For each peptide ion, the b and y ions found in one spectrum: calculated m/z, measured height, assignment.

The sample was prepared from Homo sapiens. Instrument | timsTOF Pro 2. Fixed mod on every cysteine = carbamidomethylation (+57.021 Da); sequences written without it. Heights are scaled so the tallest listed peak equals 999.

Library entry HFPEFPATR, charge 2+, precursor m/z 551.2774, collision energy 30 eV
285.135 / 543 b2
444.257 / 345 y4
511.230 / 389 b4
591.325 / 382 y5
658.298 / 279 b5
720.367 / 176 y6
755.351 / 220 b6
817.420 / 999 y7
964.489 / 478 y8

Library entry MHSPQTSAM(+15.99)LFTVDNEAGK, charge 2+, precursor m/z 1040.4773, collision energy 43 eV
269.107 / 999 b2
356.139 / 655 b3
518.257 / 770 y5
633.284 / 442 y6
732.352 / 934 y7
833.400 / 360 y8

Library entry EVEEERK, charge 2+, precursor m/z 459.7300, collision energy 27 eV
303.214 / 280 y2
432.257 / 59 y3
561.299 / 280 y4
690.342 / 999 y5
772.347 / 143 b6
789.410 / 59 y6

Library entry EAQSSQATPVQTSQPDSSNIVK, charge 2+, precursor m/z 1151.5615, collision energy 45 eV
246.181 / 189 y2
329.146 / 528 b3
473.308 / 415 y4
503.210 / 999 b5
560.340 / 471 y5
631.268 / 622 b6
647.372 / 679 y6
702.305 / 811 b7
762.399 / 396 y7
803.353 / 848 b8
859.452 / 189 y8
999.474 / 923 b10
1074.543 / 471 y10
1127.533 / 584 b11
1175.590 / 396 y11
1499.770 / 189 y14

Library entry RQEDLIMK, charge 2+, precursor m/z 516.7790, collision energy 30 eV
278.153 / 337 y2
391.237 / 182 y3
414.210 / 149 b3
504.321 / 260 y4
529.237 / 971 b4
642.321 / 999 b5
755.405 / 574 b6
886.445 / 270 b7

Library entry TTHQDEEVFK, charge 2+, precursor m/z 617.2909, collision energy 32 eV
294.181 / 999 y2
468.220 / 599 b4
522.292 / 910 y4
583.247 / 777 b5
651.335 / 666 y5
712.290 / 511 b6
766.362 / 511 y6
894.420 / 777 y7
940.401 / 222 b8
1031.479 / 555 y8

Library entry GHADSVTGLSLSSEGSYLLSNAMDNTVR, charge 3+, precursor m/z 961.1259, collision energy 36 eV
266.125 / 127 b3
274.187 / 234 y2
375.235 / 146 y3
381.152 / 54 b4
419.706 / 107 b9 2+
463.222 / 341 b10 2+
468.184 / 175 b5
489.278 / 463 y4
504.232 / 54 y9 2+
519.764 / 166 b11 2+
560.774 / 117 y10 2+
563.280 / 317 b12 2+
567.252 / 200 b6
604.305 / 390 y5
617.316 / 278 y11 2+
668.300 / 283 b7
671.318 / 229 b14 2+
698.848 / 132 y12 2+
699.828 / 219 b15 2+
725.321 / 239 b8
735.345 / 614 y6
743.344 / 127 b16 2+
770.875 / 214 y14 2+
806.383 / 302 y7
824.876 / 502 b17 2+
835.396 / 322 y15 2+
838.405 / 409 b9
878.912 / 244 y16 2+
881.418 / 614 b18 2+
920.425 / 443 y8
922.428 / 263 y17 2+
925.437 / 171 b10
937.960 / 526 b19 2+
978.970 / 58 y18 2+
981.476 / 200 b20 2+
1007.457 / 999 y9
1022.486 / 195 y19 2+
1038.498 / 302 b21 2+
1038.521 / 117 b11
1074.016 / 297 b22 2+
1107.539 / 361 y21 2+
1120.542 / 214 y10
1125.553 / 58 b12
1139.536 / 122 b23 2+
1158.063 / 54 y22 2+
1197.050 / 117 b24 2+
1212.585 / 107 b13
1233.626 / 117 y11
1354.129 / 190 b27 2+
1396.689 / 63 y12

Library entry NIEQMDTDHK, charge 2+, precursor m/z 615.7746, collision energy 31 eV
228.134 / 589 b2
284.172 / 999 y2
357.177 / 515 b3
399.199 / 137 y3
485.235 / 231 b4
500.246 / 515 y4
615.273 / 242 y5
616.276 / 883 b5
731.303 / 347 b6
746.314 / 273 y6
874.372 / 694 y7
1003.415 / 431 y8

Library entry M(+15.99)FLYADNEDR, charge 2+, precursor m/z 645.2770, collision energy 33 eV
290.146 / 255 y2
295.111 / 872 b2
408.195 / 942 b3
533.231 / 383 y4
571.258 / 205 b4
642.296 / 198 b5
648.258 / 999 y5
719.295 / 822 y6
871.365 / 241 b7
882.359 / 553 y7
995.443 / 404 y8
1142.511 / 71 y9

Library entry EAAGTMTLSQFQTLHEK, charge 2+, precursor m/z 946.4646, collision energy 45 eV
329.146 / 807 b4
413.214 / 922 y3
430.193 / 192 b5
561.234 / 672 b6
775.365 / 903 b8
902.473 / 192 y7
1117.564 / 999 y9

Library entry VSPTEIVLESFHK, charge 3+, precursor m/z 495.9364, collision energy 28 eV
284.172 / 366 y2
431.240 / 166 y3
486.779 / 799 y8 2+
518.272 / 699 y4
627.335 / 400 b6
647.315 / 599 y5
650.351 / 999 y11 2+
760.399 / 383 y6

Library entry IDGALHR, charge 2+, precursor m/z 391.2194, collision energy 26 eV
229.118 / 599 b2
312.178 / 999 y2
357.177 / 282 b4
425.262 / 893 y3
607.320 / 129 b6

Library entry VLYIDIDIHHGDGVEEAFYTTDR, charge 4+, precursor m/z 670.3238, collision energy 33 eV
213.160 / 315 b2
290.146 / 270 y2
328.156 / 249 y5 2+
376.223 / 282 b3
391.194 / 377 y3
489.307 / 319 b4
492.241 / 999 y4
604.334 / 104 b5
655.305 / 394 y5
724.862 / 282 b13 2+
774.396 / 162 b14 2+
798.850 / 166 y14 2+
802.373 / 178 y6
838.918 / 489 b15 2+
873.410 / 211 y7
903.439 / 220 b16 2+
923.921 / 166 y16 2+
938.957 / 290 b17 2+
1002.453 / 253 y8
1012.492 / 153 b18 2+
1037.977 / 174 y18 2+
1082.588 / 124 b9